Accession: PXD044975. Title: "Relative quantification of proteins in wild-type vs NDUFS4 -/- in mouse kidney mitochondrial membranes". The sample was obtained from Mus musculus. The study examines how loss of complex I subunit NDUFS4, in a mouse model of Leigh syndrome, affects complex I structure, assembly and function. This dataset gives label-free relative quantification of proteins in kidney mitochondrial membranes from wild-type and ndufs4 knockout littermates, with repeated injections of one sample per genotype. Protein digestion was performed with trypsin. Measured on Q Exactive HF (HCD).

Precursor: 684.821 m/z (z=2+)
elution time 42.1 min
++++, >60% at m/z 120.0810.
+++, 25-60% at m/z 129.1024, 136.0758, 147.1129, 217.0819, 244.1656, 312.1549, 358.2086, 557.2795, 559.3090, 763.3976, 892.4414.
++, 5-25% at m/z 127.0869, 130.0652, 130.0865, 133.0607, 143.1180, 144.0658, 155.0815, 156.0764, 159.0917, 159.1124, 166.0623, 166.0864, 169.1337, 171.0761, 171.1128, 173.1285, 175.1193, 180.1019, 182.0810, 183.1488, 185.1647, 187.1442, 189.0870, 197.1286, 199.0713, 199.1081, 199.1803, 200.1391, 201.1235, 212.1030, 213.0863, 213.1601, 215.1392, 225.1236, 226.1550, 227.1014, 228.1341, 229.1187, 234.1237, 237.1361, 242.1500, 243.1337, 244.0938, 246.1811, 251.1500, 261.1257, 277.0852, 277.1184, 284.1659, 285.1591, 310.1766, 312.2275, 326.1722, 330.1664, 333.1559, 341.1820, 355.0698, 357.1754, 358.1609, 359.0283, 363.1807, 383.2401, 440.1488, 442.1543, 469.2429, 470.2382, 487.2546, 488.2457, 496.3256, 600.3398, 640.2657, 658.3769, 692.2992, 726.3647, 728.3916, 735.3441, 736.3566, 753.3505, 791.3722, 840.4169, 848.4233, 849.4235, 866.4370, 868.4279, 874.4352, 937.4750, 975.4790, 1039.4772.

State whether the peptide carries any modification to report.
Yes, this peptide has oxidation on M4.

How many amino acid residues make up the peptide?
A total of 11 residues.

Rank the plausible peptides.
DTLM[+15.9949]EYLENPK, probability 0.99

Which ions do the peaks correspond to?
129.1024	y1-H2O
130.0865	y1-NH3
136.0758	immonium Y
147.1129	y1
189.0870	a2
199.0713	b2-H2O
217.0819	b2
226.1550	y2-H2O
244.1656	y2
312.1549	b3-H2O
330.1664	b3
341.1820	y3-NH3
357.1754	int(LEN)
358.2086	y3
440.1488	int(M[+15.9949]EY)
469.2429	y4-H2O
487.2546	y4
600.3398	y5
763.3976	y6
874.4352	y7-H2O
892.4414	y7
975.4790	y8-CH4SO
1039.4772	y8

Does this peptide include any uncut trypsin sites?
No missed cleavages.

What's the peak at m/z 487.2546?
Assignment for m/z 487.2546: y4, i.e. the last 4 residues (ENPK), charge 1+.

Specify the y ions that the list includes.
y1, y2, y3, y4, y5, y6, y7 and y8.